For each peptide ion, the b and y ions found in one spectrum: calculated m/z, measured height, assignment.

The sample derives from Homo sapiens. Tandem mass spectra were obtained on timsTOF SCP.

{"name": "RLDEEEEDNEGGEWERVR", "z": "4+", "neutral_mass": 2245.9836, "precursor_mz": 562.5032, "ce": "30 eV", "moz": [270.192,274.187,373.209,385.219,430.288,437.730,466.241,494.752,514.262,559.273,559.331,616.294,630.255,643.305,673.808,738.329,745.410,772.347,874.453,901.390,988.496], "intensity": [39,27,46,68,30,21,32,100,91,31,20,59,47,26,30,26,4,44,9,4,10], "annotation": ["b_2","y_2","y_5++","b_3","y_3","y_6++","y_7++","y_8++","b_4","y_9++","y_4","y_10++","b_10++","b_5","y_11++","y_12++","y_5","b_6","y_6","b_7","y_8"]}

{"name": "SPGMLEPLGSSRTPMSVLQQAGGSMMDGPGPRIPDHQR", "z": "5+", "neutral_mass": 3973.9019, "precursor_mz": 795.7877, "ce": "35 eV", "moz": [242.114,303.178,373.154,440.236,486.238,586.818,615.281,615.329,652.316,657.330,672.842,705.856,712.333,738.362,765.400,771.376,803.883,814.892,825.417,847.398,864.426,875.909,904.420,920.968,921.501,939.939,984.998,1003.968,1049.027,1067.997], "intensity": [73,43,45,89,73,37,73,100,68,34,42,46,14,74,35,40,45,51,12,34,38,48,65,34,35,41,26,24,22,35], "annotation": ["b_3","y_2","b_4","y_3","b_5","y_10++","b_6","y_11++","y_5","b_13++","y_12++","b_14++","b_7","y_13++","y_6","b_15++","y_14++","b_16++","b_8","y_15++","b_17++","y_16++","y_17++","b_18++","y_7","y_18++","b_19++","y_19++","b_20++","y_20++"]}

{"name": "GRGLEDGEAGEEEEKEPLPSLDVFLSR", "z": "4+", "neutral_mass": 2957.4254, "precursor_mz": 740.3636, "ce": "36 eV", "moz": [262.151,343.167,375.235,513.278,517.287,522.303,621.372,628.305,665.281,685.326,729.803,736.399,750.925,814.369,849.483,858.371,885.406,906.898,936.515,944.489,963.440,1033.568,1037.521,1071.470,1073.039,1329.555], "intensity": [51,38,31,29,100,34,43,38,17,22,48,39,31,17,37,53,47,27,12,29,15,32,22,29,24,33], "annotation": ["y_2","b_7++","y_3","b_5","y_9++","y_4","y_5","b_6","b_13++","b_7","b_14++","y_6","y_13++","b_8","y_7","b_16++","b_9","b_17++","y_8","y_16++","b_18++","y_9","y_18++","b_11","y_19++","b_13"]}

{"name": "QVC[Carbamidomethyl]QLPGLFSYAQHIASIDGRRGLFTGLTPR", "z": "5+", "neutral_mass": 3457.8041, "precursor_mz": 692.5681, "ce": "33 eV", "moz": [272.172,388.165,396.224,486.303,516.224,543.325,559.327,629.308,665.889,723.402,783.382,791.441,823.460,896.466,961.547,984.050,1458.750], "intensity": [71,100,35,47,54,38,33,83,43,62,47,19,52,21,32,36,9], "annotation": ["y_2","b_3","y_7++","y_4","b_4","y_5","y_10++","b_5","y_12++","y_13++","b_7","y_7","y_15++","b_8","y_9","y_18++","b_26++"]}

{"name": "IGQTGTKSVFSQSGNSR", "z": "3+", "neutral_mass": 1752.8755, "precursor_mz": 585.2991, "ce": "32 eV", "moz": [262.151,299.171,376.194,400.219,433.215,441.707,457.241,520.247,558.288,598.805,617.825,648.306,649.328,677.839,728.363,735.338,773.415,792.392,820.903,872.484,882.406,981.475,1019.552,1068.507,1106.584,1196.602], "intensity": [47,53,61,33,47,100,42,84,45,73,44,47,25,75,46,44,62,68,45,44,95,19,25,18,53,48], "annotation": ["y_2","b_3","y_3","b_4","y_4","y_8++","b_5","y_5","b_6","y_11++","b_12++","y_6","y_12++","y_13++","y_14++","y_7","b_8","y_15++","y_16++","b_9","y_8","y_9","b_10","y_10","b_11","y_11"]}

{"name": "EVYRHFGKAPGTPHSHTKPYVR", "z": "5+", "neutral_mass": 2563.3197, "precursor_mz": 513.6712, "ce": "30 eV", "moz": [267.655,274.187,343.174,382.227,437.251,450.756,534.303,548.283,562.802,593.312,611.328,621.823,662.398,685.342,690.363,738.889,763.446,774.408,789.402,832.410,889.432,900.505,1124.596], "intensity": [71,21,38,44,33,36,100,24,34,25,25,23,17,33,9,11,9,11,13,30,16,19,19], "annotation": ["y_4++","y_2","b_5++","y_6++","y_3","y_7++","y_4","b_4","y_9++","b_10++","y_10++","b_11++","y_5","b_5","y_12++","y_13++","y_6","y_14++","b_14++","b_6","b_7","y_7","y_9"]}

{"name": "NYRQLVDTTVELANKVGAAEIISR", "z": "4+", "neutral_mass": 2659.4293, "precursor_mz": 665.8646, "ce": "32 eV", "moz": [375.235,434.215,445.230,488.319,495.754,522.314,546.278,562.273,579.336,595.812,614.854,617.362,660.333,671.396,675.357,688.399,735.917,752.394,759.436,774.426,785.452,816.457,889.453,915.526,990.500,1091.548,1157.664,1319.659], "intensity": [44,32,83,52,96,44,77,53,31,37,45,28,44,56,65,100,60,40,37,61,52,19,19,83,41,36,8,30], "annotation": ["y_3","b_3","b_7++","y_4","b_8++","y_10++","b_9++","b_4","y_11++","b_10++","y_12++","y_5","b_11++","y_13++","b_5","y_6","y_14++","b_13++","y_7","b_6","y_15++","y_8","b_7","y_9","b_8","b_9","y_11","b_11"]}

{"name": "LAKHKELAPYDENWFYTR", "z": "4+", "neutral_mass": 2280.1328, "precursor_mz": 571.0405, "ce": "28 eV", "moz": [276.167,293.653,439.230,578.377,586.298,698.367,707.420,755.388,772.378,886.421,891.541], "intensity": [56,100,94,95,95,97,94,71,47,23,85], "annotation": ["y_2","y_4++","y_3","b_5","y_4","b_12++","b_6","b_13++","y_5","y_6","b_8"]}

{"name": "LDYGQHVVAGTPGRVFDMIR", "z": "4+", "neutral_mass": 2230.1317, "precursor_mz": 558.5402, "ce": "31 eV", "moz": [419.243,449.203,468.758,534.270,545.795,577.262,596.319,624.830,660.348,681.339,709.882,714.321,759.417,780.407,827.946,920.486], "intensity": [52,66,53,47,91,20,92,91,100,40,70,37,97,54,20,38], "annotation": ["y_3","b_4","y_7++","y_4","y_9++","b_5","y_10++","y_11++","y_12++","y_5","y_13++","b_6","y_14++","y_6","y_15++","y_17++"]}